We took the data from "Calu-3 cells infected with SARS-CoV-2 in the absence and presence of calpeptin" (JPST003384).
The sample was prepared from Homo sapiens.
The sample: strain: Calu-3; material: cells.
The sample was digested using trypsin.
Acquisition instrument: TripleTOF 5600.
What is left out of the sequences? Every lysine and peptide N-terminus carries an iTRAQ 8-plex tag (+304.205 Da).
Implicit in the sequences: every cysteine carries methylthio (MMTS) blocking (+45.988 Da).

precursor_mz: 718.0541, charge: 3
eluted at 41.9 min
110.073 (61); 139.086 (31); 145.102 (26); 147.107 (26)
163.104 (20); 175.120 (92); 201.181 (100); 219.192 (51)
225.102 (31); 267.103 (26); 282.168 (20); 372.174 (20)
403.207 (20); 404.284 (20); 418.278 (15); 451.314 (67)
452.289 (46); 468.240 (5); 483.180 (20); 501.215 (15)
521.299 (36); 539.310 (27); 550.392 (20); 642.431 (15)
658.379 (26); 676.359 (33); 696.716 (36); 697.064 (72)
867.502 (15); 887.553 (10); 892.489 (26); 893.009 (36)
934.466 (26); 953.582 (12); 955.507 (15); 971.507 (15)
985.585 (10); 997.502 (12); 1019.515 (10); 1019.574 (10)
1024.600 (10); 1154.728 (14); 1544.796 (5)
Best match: FSHEEIAM[Oxidation]ATVTALRR
Confidence in the match: probable, 90%
Other possibilities: n/a
Modifications: oxidation on M8 | Molecular formula: C86[13C]7H154N27[15N]O28S | Theoretical neutral mass: 2151.1413 Da | Error: -0.4 ppm | Explained intensity: 29% | Backbone bonds with an ion: 7 of 15 | Species: Homo sapiens
Fragment assignments: y1+ 175.120 | y8+ 887.553 | b1+ 452.289 | b2+ 539.310 | b3+ 676.359 | b4++ 403.207 | b5+ 934.466 | b2-H2O+ 521.299 | imm H 110.073